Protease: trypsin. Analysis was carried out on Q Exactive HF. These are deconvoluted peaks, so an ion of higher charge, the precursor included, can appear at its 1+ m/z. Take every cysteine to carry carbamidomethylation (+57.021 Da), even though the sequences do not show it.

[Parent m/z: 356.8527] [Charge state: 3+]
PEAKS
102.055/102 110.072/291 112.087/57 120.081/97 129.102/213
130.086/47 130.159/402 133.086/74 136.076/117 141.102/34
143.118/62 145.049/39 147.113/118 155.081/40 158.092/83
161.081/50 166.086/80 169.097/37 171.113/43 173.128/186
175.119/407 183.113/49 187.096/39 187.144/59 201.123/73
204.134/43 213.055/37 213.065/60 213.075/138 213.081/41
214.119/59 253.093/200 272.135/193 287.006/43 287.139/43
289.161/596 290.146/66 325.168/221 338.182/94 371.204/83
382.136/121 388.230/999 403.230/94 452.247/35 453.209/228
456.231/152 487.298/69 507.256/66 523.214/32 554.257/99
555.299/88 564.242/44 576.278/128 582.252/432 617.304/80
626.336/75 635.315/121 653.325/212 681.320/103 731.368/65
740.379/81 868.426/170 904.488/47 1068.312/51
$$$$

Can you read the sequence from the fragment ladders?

The precursor's neutral mass is 1067.536 Da, given m/z 356.8527 and charge 3+.

y series | from C-terminus | start H2O + H+ (19.018):
y1 175.119: +156.101 = R
y2 289.161: +114.042 = N
y3 388.230: +99.069 = V
y4 487.298: +99.068 = V
y6 731.368: +244.070 = a gap that may be D + E, or M(+15.99) + P (this step gives no order)
y7 868.426: +137.058 = H
From the last y ion up to MH+: 200.12 = a gap that may be L/I + S, or T + V (this step gives no order)

b series, read from the N-terminus, beginning at a proton (1.007):
b2 201.123: +200.116 = a gap that may be L/I + S, or T + V (this step gives no order)
b3 338.182: +137.059 = H
b4 453.209: +115.027 = D
b5 582.252: +129.043 = E
b6 681.320: +99.068 = V
Beyond the last b ion, up to the whole peptide (MH+, less water): 369.21 = a stretch that the mass alone does not identify

Sequence with mass gaps: {200.116}HDEVVNR.

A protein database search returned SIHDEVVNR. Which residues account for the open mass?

SI weighs 200.116, for the gap of 200.116.
Total: 1067.536 Da calculated, 1067.536 Da from the precursor.

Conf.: 99%
Matched peaks: 102.055 -> imm E, 110.072 -> imm H, 112.087 -> imm R-17, 158.092 -> y1-17, 173.128 -> a2, 175.119 -> y1, 183.113 -> b2-18, 201.123 -> b2, 214.119 -> int(VN), 253.093 -> int(HD), 272.135 -> y2-17, 289.161 -> y2, 290.146 -> y7^3, 338.182 -> b3, 371.204 -> y3-17, 382.136 -> int(HDE), 388.230 -> y3, 453.209 -> b4, 487.298 -> y4, 554.257 -> a5, 564.242 -> b5-18, 582.252 -> b5, 653.325 -> a6, 681.320 -> b6, 731.368 -> y6, 868.426 -> y7